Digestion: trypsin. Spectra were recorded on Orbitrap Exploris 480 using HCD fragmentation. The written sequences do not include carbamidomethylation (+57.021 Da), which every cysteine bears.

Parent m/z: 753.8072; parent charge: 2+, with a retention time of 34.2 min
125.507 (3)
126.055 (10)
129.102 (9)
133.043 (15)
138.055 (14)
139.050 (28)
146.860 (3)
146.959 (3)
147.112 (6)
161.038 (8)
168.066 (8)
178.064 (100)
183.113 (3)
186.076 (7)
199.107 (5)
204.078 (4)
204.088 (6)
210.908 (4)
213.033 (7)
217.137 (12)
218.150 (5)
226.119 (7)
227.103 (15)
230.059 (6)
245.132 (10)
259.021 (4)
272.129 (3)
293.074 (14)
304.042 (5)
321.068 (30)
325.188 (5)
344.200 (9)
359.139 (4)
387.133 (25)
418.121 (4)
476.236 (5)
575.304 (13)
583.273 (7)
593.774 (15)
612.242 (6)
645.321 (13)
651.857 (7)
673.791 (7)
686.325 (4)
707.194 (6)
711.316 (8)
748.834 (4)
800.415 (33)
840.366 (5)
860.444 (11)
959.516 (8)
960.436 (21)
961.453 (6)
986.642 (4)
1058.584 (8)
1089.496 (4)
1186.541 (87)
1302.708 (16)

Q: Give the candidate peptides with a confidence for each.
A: CCPECPQVEEAK, 0.99

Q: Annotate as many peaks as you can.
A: 147.112 = y1, 218.150 = y2, 476.236 = y4, 575.304 = y5, 800.415 = y7, 1089.496 = y9, 1186.541 = y10, 593.774 = y10^2, 673.791 = y11^2, 321.068 = b2, 418.121 = b3, 707.194 = b5, 129.102 = y1-H2O, 133.043 = a1, 293.074 = a2, 325.188 = internal PQV, 387.133 = internal CPE, 583.273 = internal PQVEE, 612.242 = internal PECPQ, 711.316 = internal PECPQV

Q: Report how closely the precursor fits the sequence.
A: The error is +3.3 ppm, given a calculated m/z of 753.8047.

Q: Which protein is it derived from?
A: BMP-binding endothelial regulator protein (LOC113504659, A0A7E5WRU1), residues 287 to 298.

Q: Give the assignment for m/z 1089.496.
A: The annotation at m/z 1089.496 is y9, which stands for the last 9 residues (ECPQVEEAK), charge 1+.